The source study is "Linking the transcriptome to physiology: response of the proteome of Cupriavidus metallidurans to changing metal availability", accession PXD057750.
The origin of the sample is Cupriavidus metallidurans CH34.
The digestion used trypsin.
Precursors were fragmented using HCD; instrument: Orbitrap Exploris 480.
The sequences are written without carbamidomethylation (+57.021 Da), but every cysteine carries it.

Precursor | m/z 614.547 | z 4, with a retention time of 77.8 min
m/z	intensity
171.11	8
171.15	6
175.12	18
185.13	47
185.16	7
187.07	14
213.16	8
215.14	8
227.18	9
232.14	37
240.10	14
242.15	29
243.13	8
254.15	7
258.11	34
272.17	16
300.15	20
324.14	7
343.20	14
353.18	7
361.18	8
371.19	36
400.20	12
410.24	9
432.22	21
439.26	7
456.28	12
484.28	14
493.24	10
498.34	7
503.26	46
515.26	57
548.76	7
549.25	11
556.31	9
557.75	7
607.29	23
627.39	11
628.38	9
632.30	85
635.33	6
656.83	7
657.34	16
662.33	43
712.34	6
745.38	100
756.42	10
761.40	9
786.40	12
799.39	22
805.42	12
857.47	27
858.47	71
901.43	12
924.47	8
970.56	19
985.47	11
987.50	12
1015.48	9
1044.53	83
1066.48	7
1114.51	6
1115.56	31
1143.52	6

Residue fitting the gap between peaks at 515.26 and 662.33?
A gap of 147.07 fits phenylalanine (F), residue mass 147.07.

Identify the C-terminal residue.
R, arginine.

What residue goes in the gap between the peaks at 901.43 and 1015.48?
The interval measures 114.05 and matches asparagine (N), residue mass 114.04.

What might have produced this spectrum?
KALNETEDNQVVEWHFPGEGR [99%]

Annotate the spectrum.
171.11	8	n/a
171.15	6	n/a
175.12	18	y1
185.13	47	n/a
185.16	7	n/a
187.07	14	n/a
213.16	8	n/a
215.14	8	n/a
227.18	9	n/a
232.14	37	y2
240.10	14	n/a
242.15	29	n/a
243.13	8	n/a
254.15	7	n/a
258.11	34	n/a
272.17	16	n/a
300.15	20	n/a
324.14	7	n/a
343.20	14	n/a
353.18	7	n/a
361.18	8	y3
371.19	36	n/a
400.20	12	y7²⁺
410.24	9	b4-NH3
432.22	21	n/a
439.26	7	n/a
456.28	12	n/a
484.28	14	n/a
493.24	10	y8²⁺
498.34	7	n/a
503.26	46	n/a
515.26	57	y5
548.76	7	y9-H2O²⁺
549.25	11	y9-NH3²⁺
556.31	9	b5
557.75	7	y9²⁺
607.29	23	y10²⁺
627.39	11	n/a
628.38	9	n/a
632.30	85	n/a
635.33	6	n/a
656.83	7	y11²⁺
657.34	16	n/a
662.33	43	y6
712.34	6	y12-NH3²⁺
745.38	100	n/a
756.42	10	n/a
761.40	9	n/a
786.40	12	b7
799.39	22	y7
805.42	12	n/a
857.47	27	n/a
858.47	71	n/a
901.43	12	b8
924.47	8	n/a
970.56	19	n/a
985.47	11	y8
987.50	12	n/a
1015.48	9	b9
1044.53	83	n/a
1066.48	7	n/a
1114.51	6	y9
1115.56	31	n/a
1143.52	6	b10
Likely interfering peptide: LAGELLEAAEGR, 2+, precursor 614.83. Ions: 185.13 (b2), 242.15 (b3), 371.19 (b4), 432.22 (y4), 484.28 (b5), 503.26 (y5), 632.30 (y6), 745.38 (y7), 858.47 (y8), 1044.53 (y10)